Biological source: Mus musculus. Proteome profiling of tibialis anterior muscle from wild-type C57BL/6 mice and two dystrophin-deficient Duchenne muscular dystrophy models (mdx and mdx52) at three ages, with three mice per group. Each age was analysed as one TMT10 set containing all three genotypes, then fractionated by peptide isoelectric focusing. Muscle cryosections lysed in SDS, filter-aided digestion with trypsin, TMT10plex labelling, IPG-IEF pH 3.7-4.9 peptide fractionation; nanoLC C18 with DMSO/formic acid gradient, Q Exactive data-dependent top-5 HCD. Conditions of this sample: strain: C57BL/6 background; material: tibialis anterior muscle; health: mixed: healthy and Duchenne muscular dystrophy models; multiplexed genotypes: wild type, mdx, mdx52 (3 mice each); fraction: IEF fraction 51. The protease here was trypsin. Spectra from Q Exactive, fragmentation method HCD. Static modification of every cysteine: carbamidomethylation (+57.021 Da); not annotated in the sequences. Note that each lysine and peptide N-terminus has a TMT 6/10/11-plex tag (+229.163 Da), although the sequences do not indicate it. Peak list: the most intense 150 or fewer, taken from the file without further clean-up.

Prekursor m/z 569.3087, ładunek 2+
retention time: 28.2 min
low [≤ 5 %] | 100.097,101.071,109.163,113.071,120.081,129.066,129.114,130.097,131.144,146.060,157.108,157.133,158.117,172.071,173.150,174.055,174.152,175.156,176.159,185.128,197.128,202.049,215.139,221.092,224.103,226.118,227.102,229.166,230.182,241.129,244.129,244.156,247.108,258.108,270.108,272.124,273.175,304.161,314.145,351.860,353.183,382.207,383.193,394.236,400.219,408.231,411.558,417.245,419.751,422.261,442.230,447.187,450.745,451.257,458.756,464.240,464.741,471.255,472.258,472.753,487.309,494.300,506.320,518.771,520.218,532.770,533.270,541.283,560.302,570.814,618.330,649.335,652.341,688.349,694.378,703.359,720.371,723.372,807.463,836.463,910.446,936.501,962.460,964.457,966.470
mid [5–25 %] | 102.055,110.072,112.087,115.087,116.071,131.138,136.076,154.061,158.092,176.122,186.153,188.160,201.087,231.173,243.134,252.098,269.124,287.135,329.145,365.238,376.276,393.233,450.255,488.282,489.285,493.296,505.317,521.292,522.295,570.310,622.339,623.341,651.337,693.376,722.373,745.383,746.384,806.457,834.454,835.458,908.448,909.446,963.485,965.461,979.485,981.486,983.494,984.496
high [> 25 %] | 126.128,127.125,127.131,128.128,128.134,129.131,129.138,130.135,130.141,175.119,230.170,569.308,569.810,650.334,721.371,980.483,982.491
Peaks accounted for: 175.12 y(1), 304.16 y(2), 417.25 y(3), 488.28 y(4), 745.38 y(7), 393.23 b(1), 450.26 b(2), 521.29 b(3), 650.33 b(4), 721.37 b(5), 834.45 b(6), 157.11 y(1)-H2O, 158.09 y(1)-NH3, 287.14 y(2)-NH3, 400.22 y(3)-NH3, 471.26 y(4)-NH3, 703.36 b(5)-H2O, 365.24 a(1), 422.26 a(2), 493.30 a(3), 622.34 a(4), 693.38 a(5), 806.46 a(6), 560.30 precursor-H2O++, 569.31 precursor++, 101.07 internal-GA-CO, 129.07 internal-GA, 157.13 internal-AL-CO, 185.13 internal-AL, 201.09 internal-AE, 215.14 internal-LE-CO, 243.13 internal-LE, 258.11 internal-GAE, 272.12 internal-AEA, 329.15 internal-GAEA, 102.06 imm E, 112.09 imm R-NH3, 129.11 imm R, 136.08 imm Y, 230.17 intact tag, 126.13 tag reporter, 127.13 tag reporter, 127.13 tag reporter, 128.13 tag reporter, 128.13 tag reporter, 129.13 tag reporter, 129.14 tag reporter, 130.14 tag reporter, 130.14 tag reporter, 131.14 tag reporter, 131.14 tag reporter, 176.12 y(1) iso1, 231.17 intact tag iso1, 394.24 b(1) iso1, 451.26 b(2) iso1, 489.29 y(4) iso1, 494.30 a(3) iso1, 522.30 b(3) iso1, 569.81 precursor++ iso1, 570.31 precursor++ iso2, 570.81 precursor++ iso3, 623.34 a(4) iso1, 651.34 b(4) iso1, 652.34 b(4) iso2, 694.38 a(5) iso1, 722.37 b(5) iso1, 723.37 b(5) iso2, 746.38 y(7) iso1, 807.46 a(6) iso1, 835.46 b(6) iso1, 836.46 b(6) iso2
Sequence: YGAEALER (prob. 0.99)
Calculated monoisotopic mass: 1136.6029 Da
Precursor error: -0.0 ppm
Cleavages seen: 7 of 7
Precursor neutral mass: 1136.603 Da
Cleavage: one end was not made by the enzyme